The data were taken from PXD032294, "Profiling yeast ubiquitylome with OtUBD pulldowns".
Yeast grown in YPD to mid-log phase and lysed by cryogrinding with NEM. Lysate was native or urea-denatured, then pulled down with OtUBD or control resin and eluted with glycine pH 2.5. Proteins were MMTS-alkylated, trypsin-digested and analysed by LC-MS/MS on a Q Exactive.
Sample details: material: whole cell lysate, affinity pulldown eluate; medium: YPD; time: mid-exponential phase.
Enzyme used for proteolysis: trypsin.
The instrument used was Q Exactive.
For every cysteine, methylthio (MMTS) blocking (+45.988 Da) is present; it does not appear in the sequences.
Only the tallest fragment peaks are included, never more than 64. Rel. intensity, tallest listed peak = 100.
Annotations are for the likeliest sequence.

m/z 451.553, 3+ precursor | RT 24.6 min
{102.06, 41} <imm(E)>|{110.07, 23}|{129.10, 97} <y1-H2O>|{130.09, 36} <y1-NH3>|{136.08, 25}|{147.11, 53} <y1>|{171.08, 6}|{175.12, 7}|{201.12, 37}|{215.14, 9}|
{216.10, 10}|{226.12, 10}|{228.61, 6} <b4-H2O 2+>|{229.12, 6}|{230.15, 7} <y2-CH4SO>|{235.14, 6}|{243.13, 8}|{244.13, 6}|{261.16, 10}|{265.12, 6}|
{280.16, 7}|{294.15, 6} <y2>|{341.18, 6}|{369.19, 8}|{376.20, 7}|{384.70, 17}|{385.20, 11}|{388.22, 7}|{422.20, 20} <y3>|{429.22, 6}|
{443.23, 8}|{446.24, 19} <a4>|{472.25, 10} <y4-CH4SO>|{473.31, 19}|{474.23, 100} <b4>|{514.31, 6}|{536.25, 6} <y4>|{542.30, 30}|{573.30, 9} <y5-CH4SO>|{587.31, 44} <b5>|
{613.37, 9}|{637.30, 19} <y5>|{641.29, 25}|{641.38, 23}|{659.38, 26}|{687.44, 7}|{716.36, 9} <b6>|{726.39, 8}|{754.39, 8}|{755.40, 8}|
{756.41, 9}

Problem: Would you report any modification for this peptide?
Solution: Yes, it bears oxidation on M10.

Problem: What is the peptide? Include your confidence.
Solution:
#1 TRSELETNQM[Oxidation]K: secure